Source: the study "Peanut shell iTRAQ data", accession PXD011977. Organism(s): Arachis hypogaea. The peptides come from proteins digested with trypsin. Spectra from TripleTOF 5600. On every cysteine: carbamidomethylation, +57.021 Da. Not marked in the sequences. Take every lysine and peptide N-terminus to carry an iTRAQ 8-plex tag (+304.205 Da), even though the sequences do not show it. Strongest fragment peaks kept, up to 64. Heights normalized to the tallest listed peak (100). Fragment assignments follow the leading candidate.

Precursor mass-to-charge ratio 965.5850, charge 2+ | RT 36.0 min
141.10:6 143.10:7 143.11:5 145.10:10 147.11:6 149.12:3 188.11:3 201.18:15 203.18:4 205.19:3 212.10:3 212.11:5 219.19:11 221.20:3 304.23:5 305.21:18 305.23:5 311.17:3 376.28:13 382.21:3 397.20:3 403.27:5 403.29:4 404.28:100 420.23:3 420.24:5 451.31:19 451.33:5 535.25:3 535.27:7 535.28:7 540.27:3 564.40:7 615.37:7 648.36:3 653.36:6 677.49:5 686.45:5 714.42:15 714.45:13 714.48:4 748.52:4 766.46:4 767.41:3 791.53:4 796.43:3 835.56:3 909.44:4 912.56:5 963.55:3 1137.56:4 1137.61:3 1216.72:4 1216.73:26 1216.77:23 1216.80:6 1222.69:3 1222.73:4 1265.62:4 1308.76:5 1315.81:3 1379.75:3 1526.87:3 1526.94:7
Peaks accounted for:
305.21 intact tag
311.17 int(PNV)
376.28 a1
382.21 int(PGGGL)
404.28 b1
451.31 y1
564.40 y2
615.37 b3
677.49 y3
686.45 a4
714.45 b4
748.52 y4
835.56 y5
1216.77 y10
1315.81 y11
1526.94 y13
Ranked matches: {"VPNVPGGGLSALLK": 0.99}
Modifications: only the fixed ones
Formula: C74[13C]14H152N22[15N]2O23
Calculated monoisotopic mass: 1929.1873 Da
Mass error: -16.5 ppm
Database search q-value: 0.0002